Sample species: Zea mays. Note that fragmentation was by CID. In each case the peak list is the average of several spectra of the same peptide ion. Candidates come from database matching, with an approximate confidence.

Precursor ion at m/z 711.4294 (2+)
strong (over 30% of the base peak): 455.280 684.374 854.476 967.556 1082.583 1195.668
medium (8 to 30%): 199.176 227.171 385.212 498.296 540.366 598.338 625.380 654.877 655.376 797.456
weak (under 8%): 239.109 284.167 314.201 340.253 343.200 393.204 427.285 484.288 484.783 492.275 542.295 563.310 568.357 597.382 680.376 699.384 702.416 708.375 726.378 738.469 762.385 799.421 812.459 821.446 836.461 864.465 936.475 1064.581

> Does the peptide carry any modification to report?
No, none to report.

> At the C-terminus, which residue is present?
K, lysine.

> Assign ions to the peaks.
284.167 -> y2 +HK; 385.212 -> y3 +T; 498.296 -> y4 +L; 684.374 -> y5 +W; 797.456 -> y6 +L; 854.476 -> y7 +G; 967.556 -> y8 +I; 484.288 -> y8++; 1082.583 -> y9 +D; 1195.668 -> y10 +L; 598.338 -> y10++; 654.877 -> y11++ +L; 227.171 -> b2 +LL; 340.253 -> b3 +L; 455.280 -> b4 +D; 568.357 -> b5 +I; 625.380 -> b6 +G; 738.469 -> b7 +L; 836.461 -> y7-H2O; 1064.581 -> y9-H2O; 199.176 -> a2; 427.285 -> a4; 540.366 -> a5; 597.382 -> a6; 702.416 -> p-H2O++; 239.109 -> int. TH; 484.783 -> y8++ 13C; 655.376 -> y11++ 13C

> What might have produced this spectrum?
LLLDIGLWLTHK
Reliability: 0.99

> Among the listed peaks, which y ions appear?
y2, y3, y4, y5, y6, y7, y8, y9, y10 and y11.

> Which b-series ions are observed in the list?
b2, b3, b4, b5, b6 and b7.

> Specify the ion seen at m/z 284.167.
The peak at m/z 284.167 belongs to y2, i.e. the last 2 residues (HK), charge 1+.